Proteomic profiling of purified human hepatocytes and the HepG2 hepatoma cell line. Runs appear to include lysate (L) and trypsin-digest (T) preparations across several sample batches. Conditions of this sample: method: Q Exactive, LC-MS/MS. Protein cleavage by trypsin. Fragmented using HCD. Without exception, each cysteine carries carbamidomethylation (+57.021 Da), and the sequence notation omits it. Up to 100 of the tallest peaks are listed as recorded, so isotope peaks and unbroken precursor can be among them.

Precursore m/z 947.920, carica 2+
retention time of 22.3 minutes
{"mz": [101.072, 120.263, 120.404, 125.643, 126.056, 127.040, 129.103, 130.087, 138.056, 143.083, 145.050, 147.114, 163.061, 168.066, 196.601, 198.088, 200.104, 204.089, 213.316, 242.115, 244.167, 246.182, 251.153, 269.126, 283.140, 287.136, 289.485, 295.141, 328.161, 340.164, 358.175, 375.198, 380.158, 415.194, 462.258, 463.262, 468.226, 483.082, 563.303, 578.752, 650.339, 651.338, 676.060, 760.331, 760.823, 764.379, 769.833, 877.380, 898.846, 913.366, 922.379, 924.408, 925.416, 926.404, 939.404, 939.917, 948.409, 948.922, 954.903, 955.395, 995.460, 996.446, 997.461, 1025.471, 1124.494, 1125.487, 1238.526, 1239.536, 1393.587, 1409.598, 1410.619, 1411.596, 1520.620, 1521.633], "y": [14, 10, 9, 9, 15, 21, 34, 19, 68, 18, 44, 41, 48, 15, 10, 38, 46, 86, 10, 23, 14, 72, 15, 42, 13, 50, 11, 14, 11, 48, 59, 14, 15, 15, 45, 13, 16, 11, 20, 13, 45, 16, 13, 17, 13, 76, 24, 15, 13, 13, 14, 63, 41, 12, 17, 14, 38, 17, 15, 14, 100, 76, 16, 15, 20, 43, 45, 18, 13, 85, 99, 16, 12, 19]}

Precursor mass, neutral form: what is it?
1893.825 Da, obtained as 2 × (m/z − 1.00728).

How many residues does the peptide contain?
Length: 19 residues.

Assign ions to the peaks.
147.114 → y1 +K
246.182 → y2 +V
462.258 → y4 +SE
563.303 → y5 +T
650.339 → y6 +S
764.379 → y7 +N
924.408 → y8 +C
995.460 → y9 +A
1124.494 → y10 +Q(+0.98)
1238.526 → y11 +N
1409.598 → y13 +GN
143.083 → b2 +AA
200.104 → b3 +G
287.136 → b4 +S
358.175 → b5 +A
1520.620 → b16
129.103 → y1-H2O
130.087 → y1-NH3
760.331 → y14-H2O²⁺
760.823 → y14-NH3²⁺
269.126 → b4-H2O
340.164 → b5-H2O
468.226 → b6-H2O
939.404 → parent-NH3²⁺
101.072 → imm Q
463.262 → y4 M+1
651.338 → y6 M+1
925.416 → y8 M+1
1239.536 → y11 M+1
1521.633 → b16 M+1

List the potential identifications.
AAGSAQGNNQ(+0.98)ACNSTSEVK, 95%